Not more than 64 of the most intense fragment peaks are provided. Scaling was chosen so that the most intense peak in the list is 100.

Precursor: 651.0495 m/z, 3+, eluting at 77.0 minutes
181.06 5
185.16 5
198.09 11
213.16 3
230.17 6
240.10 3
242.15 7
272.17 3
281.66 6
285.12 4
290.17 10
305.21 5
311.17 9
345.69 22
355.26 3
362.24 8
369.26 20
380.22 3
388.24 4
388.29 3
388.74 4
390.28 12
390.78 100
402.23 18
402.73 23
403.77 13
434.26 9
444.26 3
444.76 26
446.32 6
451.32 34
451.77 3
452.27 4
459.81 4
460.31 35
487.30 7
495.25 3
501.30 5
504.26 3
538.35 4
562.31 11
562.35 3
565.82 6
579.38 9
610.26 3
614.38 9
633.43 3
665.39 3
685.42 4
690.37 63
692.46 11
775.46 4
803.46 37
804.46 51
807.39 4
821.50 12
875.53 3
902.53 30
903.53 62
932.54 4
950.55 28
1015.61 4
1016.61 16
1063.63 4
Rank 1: [+304.2071]-K[+304.2071]C[+47.9847]LEELQK[+304.2071] [high]
Monoisotopic mass: 1950.1277 Da | Bonds covered: 7 of 7 | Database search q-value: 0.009 | Source protein: Proteasome subunit beta type-2 (PSMB2, P49721) | Residues: 162-169 | Precursor neutral mass: 1950.127 Da | Residues the ladder does not order: none
Marked peaks: 451.32 (y1), 579.38 (y2), 692.46 (y3), 821.50 (y4), 950.55 (y5), 1063.63 (y6), 369.26 (b1(2+)), 444.76 (b2(2+)), 501.30 (b3(2+)), 565.82 (b4(2+)), 562.35 (y2-NH3), 932.54 (y5-H2O), 305.21 (whole tag)

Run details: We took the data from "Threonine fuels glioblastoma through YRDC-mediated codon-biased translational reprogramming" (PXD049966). Sample from Homo sapiens. Sample details: strain: GSC456; material: glioblastoma stem cells; health: glioblastoma; fraction: 04. Digested with trypsin. For these measurements the instrument was Orbitrap Fusion Lumos and fragmentation was done by HCD.